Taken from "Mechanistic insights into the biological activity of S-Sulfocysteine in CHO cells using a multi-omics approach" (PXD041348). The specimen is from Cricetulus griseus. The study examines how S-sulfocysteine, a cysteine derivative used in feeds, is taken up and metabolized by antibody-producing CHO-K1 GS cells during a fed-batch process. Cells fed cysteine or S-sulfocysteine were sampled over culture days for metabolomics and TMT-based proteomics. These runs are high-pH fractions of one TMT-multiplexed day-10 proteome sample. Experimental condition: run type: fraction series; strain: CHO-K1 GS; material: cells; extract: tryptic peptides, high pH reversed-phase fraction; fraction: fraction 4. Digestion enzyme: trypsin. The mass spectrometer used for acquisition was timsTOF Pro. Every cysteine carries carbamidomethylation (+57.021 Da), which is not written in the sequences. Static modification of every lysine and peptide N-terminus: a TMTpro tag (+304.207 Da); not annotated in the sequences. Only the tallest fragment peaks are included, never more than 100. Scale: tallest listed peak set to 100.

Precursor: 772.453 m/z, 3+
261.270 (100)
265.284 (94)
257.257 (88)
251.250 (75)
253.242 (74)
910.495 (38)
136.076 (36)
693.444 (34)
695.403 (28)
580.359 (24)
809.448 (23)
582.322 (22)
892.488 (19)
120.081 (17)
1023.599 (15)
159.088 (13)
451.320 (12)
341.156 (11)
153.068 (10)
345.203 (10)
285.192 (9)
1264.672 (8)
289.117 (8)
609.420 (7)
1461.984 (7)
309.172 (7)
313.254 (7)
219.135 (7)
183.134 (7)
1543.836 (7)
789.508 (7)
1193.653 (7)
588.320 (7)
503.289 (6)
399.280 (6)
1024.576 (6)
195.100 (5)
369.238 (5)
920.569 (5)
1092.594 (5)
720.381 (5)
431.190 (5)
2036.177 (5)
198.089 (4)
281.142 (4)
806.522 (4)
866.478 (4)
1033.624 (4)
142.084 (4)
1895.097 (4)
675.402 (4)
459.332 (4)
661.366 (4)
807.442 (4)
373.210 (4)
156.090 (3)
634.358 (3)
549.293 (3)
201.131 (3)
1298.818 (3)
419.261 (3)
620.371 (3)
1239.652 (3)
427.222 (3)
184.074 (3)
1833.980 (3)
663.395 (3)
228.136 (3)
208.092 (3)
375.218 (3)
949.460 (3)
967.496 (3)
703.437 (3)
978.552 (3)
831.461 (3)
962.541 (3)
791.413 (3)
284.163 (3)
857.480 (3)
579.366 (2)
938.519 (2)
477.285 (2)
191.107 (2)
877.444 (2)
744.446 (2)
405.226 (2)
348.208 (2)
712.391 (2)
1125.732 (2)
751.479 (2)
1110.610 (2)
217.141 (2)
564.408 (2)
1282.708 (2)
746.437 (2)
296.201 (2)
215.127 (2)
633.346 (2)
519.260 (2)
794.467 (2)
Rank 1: NYLNTLSTALNILEK
How sure: 99%
Modified residues: only the fixed ones; Elemental formula: C92[13C]14H177N21[15N]4O31; Calculated mass: 2314.3393 Da; Explained intensity: 28%; Bonds covered: 13 of 14; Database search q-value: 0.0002; Source protein: E3 ubiquitin-protein ligase RNF31 (Rnf31, G3HDE2); Neutral mass: 2314.337 Da; Order not fixed by the main ion series: T8-A9
Peak assignments:
910.495	b5+
136.076	Y immonium
693.444	y3+
695.403	b3+
580.359	y2+
809.448	b4+
582.322	b2+
892.488	b5-H2O+
1023.599	b6+
451.320	y1+
1264.672	b9-H2O+
789.508	y4-NH3+
1193.653	b8-H2O+
920.569	y5+
1092.594	b7-H2O+
806.522	y4+
373.210	int LSTA
419.261	b1+
703.437	y10++
1110.610	b7+
1282.708	b9+